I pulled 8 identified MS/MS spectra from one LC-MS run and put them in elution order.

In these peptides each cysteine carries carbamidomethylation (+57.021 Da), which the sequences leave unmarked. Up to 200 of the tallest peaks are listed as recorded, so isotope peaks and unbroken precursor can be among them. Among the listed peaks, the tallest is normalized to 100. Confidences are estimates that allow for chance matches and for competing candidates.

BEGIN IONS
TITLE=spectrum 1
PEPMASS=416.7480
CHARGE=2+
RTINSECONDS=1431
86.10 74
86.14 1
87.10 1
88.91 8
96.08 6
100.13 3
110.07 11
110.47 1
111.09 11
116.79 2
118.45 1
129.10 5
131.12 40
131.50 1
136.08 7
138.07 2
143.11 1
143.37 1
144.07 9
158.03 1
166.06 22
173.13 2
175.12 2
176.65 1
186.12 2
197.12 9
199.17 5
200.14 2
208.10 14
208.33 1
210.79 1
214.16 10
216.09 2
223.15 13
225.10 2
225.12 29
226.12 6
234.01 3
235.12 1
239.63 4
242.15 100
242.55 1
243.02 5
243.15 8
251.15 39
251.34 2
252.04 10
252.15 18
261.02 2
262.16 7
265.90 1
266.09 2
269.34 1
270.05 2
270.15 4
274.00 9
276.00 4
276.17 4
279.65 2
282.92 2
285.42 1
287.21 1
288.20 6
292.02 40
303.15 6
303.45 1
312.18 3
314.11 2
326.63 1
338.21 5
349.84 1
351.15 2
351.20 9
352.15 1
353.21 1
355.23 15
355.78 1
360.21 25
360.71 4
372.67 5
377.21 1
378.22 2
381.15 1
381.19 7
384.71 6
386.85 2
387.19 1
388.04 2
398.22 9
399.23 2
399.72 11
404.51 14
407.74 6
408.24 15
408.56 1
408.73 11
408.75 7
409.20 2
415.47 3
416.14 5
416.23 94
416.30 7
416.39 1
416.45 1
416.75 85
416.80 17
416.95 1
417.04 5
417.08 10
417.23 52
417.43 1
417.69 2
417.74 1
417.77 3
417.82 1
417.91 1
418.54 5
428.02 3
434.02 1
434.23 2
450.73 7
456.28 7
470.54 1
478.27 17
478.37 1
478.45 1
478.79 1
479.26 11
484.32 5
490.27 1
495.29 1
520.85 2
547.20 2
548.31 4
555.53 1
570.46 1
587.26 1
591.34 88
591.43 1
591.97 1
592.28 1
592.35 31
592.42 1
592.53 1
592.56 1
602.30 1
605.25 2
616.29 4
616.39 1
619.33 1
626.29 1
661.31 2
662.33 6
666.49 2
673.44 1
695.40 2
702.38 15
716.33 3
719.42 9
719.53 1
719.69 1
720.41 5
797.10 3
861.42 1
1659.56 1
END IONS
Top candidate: LQLTTTR
Probability correct: 99%
Protein match: non-reducing end alpha-L-arabinofuranosidase (L484_027934, W9SI03)
Fragment ions: 86.10: imm. L/I, 175.12: y(1), 214.16: a(2), 225.12: b(2)-NH3, 226.12: b(2)-NH3 iso1, 239.63: y(4)++, 242.15: b(2), 243.15: b(2) iso1, 276.17: y(2), 338.21: b(3)-NH3, 351.20: y(6)-H2O++, 355.23: b(3), 360.21: y(6)++, 360.71: y(6)++ iso1, 377.21: y(3), 407.74: parent-H2O++, 408.24: parent-NH3++, 416.75: parent++, 417.23: internal-LTTT, 456.28: b(4), 478.27: y(4), 591.34: y(5), 702.38: y(6)-NH3, 719.42: y(6)

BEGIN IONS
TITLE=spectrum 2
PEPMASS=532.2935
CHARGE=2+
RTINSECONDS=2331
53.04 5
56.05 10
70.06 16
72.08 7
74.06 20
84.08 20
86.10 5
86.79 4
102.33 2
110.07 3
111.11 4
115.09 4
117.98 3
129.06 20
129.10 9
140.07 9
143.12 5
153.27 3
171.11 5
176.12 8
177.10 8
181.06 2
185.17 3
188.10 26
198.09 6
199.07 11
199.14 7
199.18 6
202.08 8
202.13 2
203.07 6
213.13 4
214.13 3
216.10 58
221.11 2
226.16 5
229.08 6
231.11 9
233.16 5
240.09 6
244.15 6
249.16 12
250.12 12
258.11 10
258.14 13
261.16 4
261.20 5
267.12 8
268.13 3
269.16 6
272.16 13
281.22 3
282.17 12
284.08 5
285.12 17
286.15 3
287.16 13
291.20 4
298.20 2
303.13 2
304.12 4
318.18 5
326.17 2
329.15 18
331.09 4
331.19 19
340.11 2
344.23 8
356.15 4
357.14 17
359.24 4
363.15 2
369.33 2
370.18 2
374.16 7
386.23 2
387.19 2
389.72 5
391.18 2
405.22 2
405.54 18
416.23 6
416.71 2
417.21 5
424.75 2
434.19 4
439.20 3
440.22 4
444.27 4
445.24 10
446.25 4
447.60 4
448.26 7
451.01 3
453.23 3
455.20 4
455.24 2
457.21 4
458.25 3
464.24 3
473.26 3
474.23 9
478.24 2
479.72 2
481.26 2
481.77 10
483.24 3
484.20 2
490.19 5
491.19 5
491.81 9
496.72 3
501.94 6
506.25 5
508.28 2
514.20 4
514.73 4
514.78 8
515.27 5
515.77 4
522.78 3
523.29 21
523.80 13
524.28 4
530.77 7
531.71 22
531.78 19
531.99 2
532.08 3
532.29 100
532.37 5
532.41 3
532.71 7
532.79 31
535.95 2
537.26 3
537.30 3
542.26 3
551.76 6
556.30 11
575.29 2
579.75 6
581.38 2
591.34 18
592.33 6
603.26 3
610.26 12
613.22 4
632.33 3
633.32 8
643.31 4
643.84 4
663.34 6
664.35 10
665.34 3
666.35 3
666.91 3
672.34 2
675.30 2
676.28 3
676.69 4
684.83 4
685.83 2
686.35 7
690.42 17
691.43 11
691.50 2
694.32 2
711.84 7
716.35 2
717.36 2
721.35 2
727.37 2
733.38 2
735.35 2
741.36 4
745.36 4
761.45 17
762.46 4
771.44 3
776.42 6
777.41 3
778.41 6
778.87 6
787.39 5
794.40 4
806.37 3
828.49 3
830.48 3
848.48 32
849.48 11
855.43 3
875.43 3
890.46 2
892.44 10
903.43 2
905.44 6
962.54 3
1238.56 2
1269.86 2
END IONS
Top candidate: TNSAVFLSPK
Probability correct: 99%
Protein match: Stress up-regulated Nod 19 protein (L484_011609, W9RA86)
Fragment ions: 70.06: imm. P, 72.08: imm. V, 74.06: a(1), 84.08: imm. K-NH3, 86.10: imm. L/I, 129.10: y(1)-H2O, 188.10: a(2), 198.09: b(2)-H2O, 199.07: b(2)-NH3, 216.10: b(2), 285.12: b(3)-H2O, 303.13: b(3), 318.18: internal-AVF, 331.19: y(3), 356.15: b(4)-H2O, 357.14: b(4)-NH3, 374.16: b(4), 416.23: y(8)-NH3++, 424.75: y(8)++, 444.27: y(4), 473.26: y(9)-NH3++, 481.77: y(9)++, 523.29: parent-H2O++, 523.80: parent-H2O++ iso1, 591.34: y(5), 603.26: b(6)-NH3, 690.42: y(6), 716.35: b(7)-NH3, 733.38: b(7), 761.45: y(7), 762.46: y(7) iso1, 830.48: y(8)-H2O, 848.48: y(8), 849.48: y(8) iso1, 962.54: y(9)

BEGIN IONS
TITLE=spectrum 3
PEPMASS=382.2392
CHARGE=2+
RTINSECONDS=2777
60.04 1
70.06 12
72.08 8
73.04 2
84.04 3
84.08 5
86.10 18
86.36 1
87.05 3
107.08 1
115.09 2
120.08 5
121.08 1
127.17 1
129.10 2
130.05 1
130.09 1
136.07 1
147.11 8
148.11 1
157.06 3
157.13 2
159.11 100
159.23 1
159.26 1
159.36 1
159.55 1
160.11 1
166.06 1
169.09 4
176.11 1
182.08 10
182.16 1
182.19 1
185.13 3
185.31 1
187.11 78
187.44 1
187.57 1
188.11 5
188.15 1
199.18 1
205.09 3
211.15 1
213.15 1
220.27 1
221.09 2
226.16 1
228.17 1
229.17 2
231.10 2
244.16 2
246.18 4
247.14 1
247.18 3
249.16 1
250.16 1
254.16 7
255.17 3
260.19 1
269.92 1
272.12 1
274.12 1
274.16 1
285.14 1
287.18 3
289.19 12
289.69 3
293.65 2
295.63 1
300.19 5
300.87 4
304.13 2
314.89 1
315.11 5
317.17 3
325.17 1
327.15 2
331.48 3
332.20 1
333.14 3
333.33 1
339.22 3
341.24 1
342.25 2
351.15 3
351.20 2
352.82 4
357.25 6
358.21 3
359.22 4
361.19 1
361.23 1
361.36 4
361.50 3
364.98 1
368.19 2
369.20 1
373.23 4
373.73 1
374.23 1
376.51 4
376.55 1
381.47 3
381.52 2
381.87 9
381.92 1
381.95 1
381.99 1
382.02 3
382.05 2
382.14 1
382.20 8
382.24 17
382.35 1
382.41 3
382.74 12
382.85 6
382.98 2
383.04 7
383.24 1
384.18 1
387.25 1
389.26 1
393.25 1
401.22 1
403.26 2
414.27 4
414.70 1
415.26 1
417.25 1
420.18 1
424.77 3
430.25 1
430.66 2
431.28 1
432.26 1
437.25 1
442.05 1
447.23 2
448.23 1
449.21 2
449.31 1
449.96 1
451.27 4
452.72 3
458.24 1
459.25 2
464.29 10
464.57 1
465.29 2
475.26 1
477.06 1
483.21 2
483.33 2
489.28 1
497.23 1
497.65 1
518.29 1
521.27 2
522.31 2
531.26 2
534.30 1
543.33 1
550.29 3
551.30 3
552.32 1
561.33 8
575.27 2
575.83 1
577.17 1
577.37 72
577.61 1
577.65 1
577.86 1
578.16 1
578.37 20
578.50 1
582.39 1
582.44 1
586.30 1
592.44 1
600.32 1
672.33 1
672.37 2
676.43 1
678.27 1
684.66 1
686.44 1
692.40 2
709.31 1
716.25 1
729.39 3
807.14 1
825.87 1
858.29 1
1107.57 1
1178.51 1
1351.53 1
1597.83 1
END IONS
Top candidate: SVIAFVK
Probability correct: 85%
Protein match: Lactoylglutathione lyase (L484_018049, W9R364)
Fragment ions: 72.08: imm. V, 86.10: imm. L/I, 120.08: imm. F, 130.09: y(1)-NH3, 147.11: y(1), 148.11: y(1) iso1, 159.11: a(2), 169.09: b(2)-H2O, 185.13: internal-IA, 187.11: b(2), 188.11: b(2) iso1, 228.17: y(2)-H2O, 246.18: y(2), 289.19: y(5)++, 289.69: y(5)++ iso1, 300.19: b(3), 373.23: parent-H2O++, 373.73: parent-H2O++ iso1, 382.24: parent++, 382.74: parent++ iso1, 393.25: y(3), 464.29: y(4), 465.29: y(4) iso1, 518.29: b(5), 577.37: y(5), 676.43: y(6)

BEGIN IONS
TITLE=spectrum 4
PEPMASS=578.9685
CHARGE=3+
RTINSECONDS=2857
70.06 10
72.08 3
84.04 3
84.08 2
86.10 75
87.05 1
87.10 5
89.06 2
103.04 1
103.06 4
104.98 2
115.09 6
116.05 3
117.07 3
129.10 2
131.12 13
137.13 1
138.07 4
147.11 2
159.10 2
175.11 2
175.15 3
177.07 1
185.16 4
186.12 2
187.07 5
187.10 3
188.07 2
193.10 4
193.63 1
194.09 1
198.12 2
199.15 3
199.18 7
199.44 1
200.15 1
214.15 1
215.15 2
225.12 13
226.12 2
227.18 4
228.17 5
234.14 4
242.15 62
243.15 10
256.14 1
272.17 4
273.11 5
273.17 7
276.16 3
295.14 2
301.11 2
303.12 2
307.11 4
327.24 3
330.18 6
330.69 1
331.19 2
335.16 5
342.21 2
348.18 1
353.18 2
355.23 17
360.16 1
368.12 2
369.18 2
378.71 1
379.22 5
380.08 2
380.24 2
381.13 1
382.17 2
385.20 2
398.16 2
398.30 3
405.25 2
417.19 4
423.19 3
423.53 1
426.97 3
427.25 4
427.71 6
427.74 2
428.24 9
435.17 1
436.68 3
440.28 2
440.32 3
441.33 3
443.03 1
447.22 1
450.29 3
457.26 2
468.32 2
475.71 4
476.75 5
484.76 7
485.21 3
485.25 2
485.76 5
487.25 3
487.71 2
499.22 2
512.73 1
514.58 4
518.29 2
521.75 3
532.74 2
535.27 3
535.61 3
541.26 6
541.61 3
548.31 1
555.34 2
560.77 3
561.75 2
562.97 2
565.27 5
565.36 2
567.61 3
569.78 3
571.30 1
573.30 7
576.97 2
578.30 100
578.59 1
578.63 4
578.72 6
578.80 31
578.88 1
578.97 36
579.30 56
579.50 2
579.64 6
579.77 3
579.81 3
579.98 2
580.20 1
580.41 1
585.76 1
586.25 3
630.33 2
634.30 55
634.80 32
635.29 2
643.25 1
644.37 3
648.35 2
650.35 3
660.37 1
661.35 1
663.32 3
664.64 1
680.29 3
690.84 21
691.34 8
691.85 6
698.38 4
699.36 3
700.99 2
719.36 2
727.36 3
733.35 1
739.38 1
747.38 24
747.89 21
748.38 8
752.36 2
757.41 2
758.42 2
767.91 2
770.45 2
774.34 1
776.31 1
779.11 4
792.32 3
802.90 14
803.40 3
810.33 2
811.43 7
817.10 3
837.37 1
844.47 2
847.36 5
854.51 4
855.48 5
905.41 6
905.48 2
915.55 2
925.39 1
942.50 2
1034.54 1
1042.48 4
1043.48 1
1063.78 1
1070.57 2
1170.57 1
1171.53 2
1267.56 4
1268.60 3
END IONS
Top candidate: IQLIPQHLQEGDESK
Probability correct: 90%
Protein match: Far upstream element-binding protein 3 (L484_026110, W9RG82)
Fragment ions: 70.06: imm. P, 84.04: imm. E-H2O, 84.08: imm. K-NH3, 86.10: imm. L/I, 87.10: imm. L/I iso1, 129.10: y(1)-H2O, 147.11: y(1), 198.12: internal-PQ-CO, 214.15: a(2), 225.12: b(2)-NH3, 226.12: internal-PQ, 234.14: y(2), 242.15: b(2), 243.15: b(2) iso1, 327.24: a(3), 355.23: b(3), 440.32: a(4), 468.32: b(4), 512.73: y(9)-H2O++, 521.75: y(9)++, 565.36: b(5), 573.30: parent-NH3+++, 578.97: parent+++, 579.30: parent+++ iso1, 579.64: parent+++ iso2, 579.98: parent+++ iso3, 634.30: y(11)++, 634.80: y(11)++ iso1, 690.84: y(12)++, 691.34: y(12)++ iso1, 691.85: y(12)++ iso2, 747.38: y(13)++, 747.89: y(13)++ iso1, 802.90: y(14)-NH3++, 803.40: y(14)-NH3++ iso1, 905.41: y(8), 1042.48: y(9), 1043.48: y(9) iso1

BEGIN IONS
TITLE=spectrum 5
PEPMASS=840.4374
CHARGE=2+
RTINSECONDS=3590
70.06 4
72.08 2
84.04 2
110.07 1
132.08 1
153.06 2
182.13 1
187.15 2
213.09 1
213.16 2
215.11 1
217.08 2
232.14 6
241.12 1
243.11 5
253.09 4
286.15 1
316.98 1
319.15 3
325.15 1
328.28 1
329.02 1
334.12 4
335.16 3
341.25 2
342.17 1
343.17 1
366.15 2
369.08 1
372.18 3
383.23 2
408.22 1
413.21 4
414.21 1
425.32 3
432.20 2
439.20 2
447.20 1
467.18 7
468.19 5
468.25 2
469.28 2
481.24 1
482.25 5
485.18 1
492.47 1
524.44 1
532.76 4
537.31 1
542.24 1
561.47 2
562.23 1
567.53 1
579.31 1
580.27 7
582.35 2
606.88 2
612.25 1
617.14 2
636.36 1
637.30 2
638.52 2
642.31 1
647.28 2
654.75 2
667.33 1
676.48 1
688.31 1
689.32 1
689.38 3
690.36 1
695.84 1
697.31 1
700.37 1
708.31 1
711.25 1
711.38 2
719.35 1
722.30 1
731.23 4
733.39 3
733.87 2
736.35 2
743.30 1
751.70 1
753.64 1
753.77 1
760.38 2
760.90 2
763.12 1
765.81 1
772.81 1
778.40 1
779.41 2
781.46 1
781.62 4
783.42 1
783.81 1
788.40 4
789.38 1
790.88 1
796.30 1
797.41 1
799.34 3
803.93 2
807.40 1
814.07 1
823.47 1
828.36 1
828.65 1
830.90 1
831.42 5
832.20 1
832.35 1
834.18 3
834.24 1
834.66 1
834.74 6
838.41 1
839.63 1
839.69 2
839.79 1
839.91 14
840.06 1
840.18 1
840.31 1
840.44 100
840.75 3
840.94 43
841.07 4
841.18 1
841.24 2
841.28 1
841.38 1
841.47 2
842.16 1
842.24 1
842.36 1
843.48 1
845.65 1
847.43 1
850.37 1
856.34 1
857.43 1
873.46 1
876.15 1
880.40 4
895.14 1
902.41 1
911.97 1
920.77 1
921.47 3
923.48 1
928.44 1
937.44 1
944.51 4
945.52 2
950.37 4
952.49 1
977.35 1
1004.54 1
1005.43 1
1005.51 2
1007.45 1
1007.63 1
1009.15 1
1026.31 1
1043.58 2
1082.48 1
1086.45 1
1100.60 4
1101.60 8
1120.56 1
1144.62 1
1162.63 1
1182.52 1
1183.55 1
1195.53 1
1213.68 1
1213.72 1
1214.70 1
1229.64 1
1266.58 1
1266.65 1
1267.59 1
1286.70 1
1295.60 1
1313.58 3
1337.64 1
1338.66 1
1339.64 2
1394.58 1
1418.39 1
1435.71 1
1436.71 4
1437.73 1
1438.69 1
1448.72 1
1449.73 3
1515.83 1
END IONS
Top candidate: VDDHIGVAIAGLTADGR
Probability correct: 99%
Protein match: Proteasome subunit alpha type (L484_009012, W9RHL2)
Fragment ions: 72.08: imm. V, 110.07: imm. H, 215.11: y(2)-NH3, 232.14: y(2), 372.18: y(8)-NH3++, 467.18: b(4), 580.27: b(5), 637.30: b(6), 733.39: y(15)++, 736.35: b(7), 760.38: y(8), 789.38: b(8)-H2O, 790.88: y(16)++, 807.40: b(8), 831.42: parent-H2O++, 873.46: y(9), 944.51: y(10), 1043.58: y(11), 1100.60: y(12), 1213.68: y(13), 1448.72: b(15)

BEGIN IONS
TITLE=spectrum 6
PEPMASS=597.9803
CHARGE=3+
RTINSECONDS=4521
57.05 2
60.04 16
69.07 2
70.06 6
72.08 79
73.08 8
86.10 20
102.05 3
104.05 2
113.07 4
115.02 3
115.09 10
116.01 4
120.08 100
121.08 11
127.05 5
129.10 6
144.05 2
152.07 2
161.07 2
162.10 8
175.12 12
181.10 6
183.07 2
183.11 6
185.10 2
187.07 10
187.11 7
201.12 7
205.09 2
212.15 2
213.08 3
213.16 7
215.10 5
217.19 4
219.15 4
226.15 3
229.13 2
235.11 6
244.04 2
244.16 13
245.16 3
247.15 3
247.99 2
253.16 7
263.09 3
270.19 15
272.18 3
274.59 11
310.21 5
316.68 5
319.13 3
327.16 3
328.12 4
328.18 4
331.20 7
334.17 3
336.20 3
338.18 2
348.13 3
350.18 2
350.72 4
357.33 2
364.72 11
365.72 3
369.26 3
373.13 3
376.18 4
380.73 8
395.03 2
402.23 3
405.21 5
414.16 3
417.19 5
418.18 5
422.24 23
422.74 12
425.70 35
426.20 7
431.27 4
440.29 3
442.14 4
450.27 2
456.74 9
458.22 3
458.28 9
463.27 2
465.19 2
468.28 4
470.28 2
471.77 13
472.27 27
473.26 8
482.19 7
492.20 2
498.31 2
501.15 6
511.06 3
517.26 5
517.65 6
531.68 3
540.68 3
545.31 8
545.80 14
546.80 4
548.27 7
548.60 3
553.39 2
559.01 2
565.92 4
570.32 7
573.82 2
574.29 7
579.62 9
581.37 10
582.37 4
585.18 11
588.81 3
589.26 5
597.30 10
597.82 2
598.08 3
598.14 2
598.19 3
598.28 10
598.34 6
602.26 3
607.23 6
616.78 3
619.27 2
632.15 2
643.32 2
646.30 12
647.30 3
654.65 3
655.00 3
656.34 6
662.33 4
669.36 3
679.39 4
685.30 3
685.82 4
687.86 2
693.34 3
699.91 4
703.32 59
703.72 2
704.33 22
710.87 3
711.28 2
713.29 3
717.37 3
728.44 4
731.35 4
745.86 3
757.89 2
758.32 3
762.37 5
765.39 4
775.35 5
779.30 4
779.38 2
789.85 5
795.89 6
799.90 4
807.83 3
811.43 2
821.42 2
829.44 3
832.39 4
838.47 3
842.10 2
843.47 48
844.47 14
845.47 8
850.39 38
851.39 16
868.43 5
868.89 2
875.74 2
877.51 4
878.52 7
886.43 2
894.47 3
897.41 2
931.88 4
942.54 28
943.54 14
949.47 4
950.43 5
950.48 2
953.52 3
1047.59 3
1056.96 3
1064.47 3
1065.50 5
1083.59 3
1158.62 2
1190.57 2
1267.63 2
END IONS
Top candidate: LRPTLFDVFGEDASPK
Probability correct: 99%
Protein match: Peptidase C14 caspase domain-containing protein (L484_019225, W9QR00)
Fragment ions: 60.04: imm. S, 70.06: imm. P, 72.08: imm. V, 73.08: imm. V iso1, 86.10: imm. L/I, 102.05: imm. E, 120.08: imm. F, 121.08: imm. F iso1, 129.10: y(1)-H2O, 187.07: internal-GE, 226.15: y(2)-H2O, 244.16: y(2), 245.16: y(2) iso1, 253.16: b(2)-NH3, 270.19: b(2), 331.20: y(3), 364.72: b(6)++, 373.13: internal-GEDA, 376.18: internal-LFD, 402.23: y(4), 417.19: y(8)-NH3++, 422.24: b(7)++, 422.74: b(7)++ iso1, 425.70: y(8)++, 426.20: y(8)++ iso1, 440.29: a(4), 450.27: b(4)-H2O, 463.27: b(8)-NH3++, 468.28: b(4), 471.77: b(8)++, 517.26: y(5), 545.31: b(9)++, 573.82: b(10)++, 581.37: b(5), 646.30: y(6), 647.30: y(6) iso1, 685.30: y(7)-H2O, 703.32: y(7), 704.33: y(7) iso1, 728.44: b(6), 832.39: y(8)-H2O, 843.47: b(7), 844.47: b(7) iso1, 845.47: b(7) iso2, 850.39: y(8), 851.39: y(8) iso1, 942.54: b(8), 943.54: b(8) iso1, 949.47: y(9), 950.48: y(9) iso1, 1064.47: y(10)

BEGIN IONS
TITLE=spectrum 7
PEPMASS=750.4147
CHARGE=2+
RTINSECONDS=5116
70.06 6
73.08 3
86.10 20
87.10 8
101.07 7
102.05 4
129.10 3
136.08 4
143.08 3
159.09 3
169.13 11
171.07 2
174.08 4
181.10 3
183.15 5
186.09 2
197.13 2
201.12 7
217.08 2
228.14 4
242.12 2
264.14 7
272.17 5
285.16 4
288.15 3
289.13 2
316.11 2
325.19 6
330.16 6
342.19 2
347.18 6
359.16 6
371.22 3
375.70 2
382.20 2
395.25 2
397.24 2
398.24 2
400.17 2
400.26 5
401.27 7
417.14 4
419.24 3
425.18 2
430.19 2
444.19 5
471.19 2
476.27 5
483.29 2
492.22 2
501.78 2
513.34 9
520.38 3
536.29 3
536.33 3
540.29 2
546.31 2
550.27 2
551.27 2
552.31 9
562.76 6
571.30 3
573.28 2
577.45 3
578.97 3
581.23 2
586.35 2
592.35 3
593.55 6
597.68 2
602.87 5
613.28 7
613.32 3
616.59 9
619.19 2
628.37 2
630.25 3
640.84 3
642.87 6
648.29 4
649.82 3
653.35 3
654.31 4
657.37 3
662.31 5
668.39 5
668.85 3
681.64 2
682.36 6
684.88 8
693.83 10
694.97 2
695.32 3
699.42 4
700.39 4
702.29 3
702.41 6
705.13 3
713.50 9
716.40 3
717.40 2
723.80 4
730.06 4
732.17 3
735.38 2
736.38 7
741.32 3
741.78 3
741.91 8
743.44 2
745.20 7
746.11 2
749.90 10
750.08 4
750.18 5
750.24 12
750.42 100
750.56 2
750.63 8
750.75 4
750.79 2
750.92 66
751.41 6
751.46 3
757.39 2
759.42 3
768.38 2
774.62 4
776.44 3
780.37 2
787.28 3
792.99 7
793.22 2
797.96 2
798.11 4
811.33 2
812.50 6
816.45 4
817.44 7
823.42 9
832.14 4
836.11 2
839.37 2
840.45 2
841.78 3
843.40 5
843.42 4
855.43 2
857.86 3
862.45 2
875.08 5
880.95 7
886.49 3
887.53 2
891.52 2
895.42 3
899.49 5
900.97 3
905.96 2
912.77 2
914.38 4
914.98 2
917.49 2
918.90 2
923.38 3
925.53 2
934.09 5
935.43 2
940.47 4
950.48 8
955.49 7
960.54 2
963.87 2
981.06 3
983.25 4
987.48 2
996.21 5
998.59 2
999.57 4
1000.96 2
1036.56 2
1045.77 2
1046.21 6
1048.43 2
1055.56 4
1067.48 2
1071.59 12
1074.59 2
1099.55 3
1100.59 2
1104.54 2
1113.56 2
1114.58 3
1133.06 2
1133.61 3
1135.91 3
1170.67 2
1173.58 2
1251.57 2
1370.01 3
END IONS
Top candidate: TDLVQMLADLKPR
Probability correct: 90%
Protein match: non-reducing end alpha-L-arabinofuranosidase (L484_027934, W9SI03)
Fragment ions: 70.06: imm. P, 86.10: imm. L/I, 101.07: imm. Q, 217.08: b(2), 272.17: y(2), 330.16: b(3), 400.26: y(3), 513.34: y(4), 628.37: y(5), 699.42: y(6), 812.50: y(7), 855.43: b(8)-NH3, 925.53: y(8)-H2O, 987.48: b(9), 1071.59: y(9), 1170.67: y(10)

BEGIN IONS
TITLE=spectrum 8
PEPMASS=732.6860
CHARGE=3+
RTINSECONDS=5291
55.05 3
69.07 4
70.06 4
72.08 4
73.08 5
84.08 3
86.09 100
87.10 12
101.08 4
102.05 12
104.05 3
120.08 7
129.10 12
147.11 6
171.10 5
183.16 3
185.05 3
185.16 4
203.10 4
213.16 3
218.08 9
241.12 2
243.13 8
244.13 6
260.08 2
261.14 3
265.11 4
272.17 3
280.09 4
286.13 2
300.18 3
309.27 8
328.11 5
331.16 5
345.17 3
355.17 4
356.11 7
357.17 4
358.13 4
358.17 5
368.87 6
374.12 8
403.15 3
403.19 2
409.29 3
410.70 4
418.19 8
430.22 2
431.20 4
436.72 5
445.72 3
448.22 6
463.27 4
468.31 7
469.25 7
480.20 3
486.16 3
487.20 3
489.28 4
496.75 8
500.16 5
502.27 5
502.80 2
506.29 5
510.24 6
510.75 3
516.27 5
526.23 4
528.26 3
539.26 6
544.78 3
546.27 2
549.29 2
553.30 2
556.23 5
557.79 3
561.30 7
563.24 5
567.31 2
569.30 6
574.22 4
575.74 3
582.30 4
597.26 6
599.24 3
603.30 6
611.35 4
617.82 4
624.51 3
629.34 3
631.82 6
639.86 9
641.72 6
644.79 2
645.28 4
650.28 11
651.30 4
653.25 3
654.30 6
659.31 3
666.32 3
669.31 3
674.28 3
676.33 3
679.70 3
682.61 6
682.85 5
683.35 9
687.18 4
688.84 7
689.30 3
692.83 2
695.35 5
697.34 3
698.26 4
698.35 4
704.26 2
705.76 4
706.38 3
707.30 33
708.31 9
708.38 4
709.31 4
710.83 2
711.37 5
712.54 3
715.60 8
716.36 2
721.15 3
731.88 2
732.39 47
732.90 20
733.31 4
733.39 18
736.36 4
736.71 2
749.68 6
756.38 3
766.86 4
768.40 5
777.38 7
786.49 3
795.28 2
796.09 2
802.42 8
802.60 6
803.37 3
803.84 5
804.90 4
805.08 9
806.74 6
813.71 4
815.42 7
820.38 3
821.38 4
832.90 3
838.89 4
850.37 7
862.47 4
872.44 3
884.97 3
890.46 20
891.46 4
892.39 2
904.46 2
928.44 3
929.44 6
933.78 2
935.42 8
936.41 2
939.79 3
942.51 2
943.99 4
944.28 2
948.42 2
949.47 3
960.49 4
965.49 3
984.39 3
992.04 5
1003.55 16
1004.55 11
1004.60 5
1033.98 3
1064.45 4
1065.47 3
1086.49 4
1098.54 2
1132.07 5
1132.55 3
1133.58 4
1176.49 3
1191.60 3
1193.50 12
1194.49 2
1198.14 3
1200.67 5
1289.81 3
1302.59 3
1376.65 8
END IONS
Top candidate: KDFGIDTLIEEDLGSDWDK
Probability correct: 99%
Protein match: Patellin-3 (L484_008304, W9RNQ0)
Fragment ions: 86.09: imm. L/I, 87.10: imm. L/I iso1, 102.05: imm. E, 120.08: imm. F, 129.10: y(1)-H2O, 147.11: y(1), 244.13: b(2), 356.11: internal-EED-H2O, 374.12: internal-EED, 410.70: y(7)++, 436.72: b(8)-H2O++, 448.22: b(4), 487.20: internal-IEED, 502.27: b(9)++, 557.79: b(10)-H2O++, 561.30: b(5), 563.24: y(4), 597.26: y(10)++, 644.79: y(11)-H2O++, 645.28: y(11)-NH3++, 650.28: y(5), 659.31: b(6)-NH3, 676.33: b(6), 688.84: b(12)++, 689.30: y(6)-H2O, 707.30: y(6), 736.36: b(13)-H2O++, 777.38: b(7), 820.38: y(7), 872.44: b(8)-H2O, 890.46: b(8), 891.46: b(8) iso1, 935.42: y(8), 1003.55: b(9), 1004.55: b(9) iso1, 1064.45: y(9), 1193.50: y(10), 1194.49: y(10) iso1, 1376.65: b(12)

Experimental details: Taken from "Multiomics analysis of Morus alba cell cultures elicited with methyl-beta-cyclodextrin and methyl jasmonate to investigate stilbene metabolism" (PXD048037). In terms of species, the sample is from Morus alba. The peptides come from proteins digested with trypsin. For these measurements the instrument was 6550 iFunnel Q-TOF LC/MS and fragmentation was done by CID.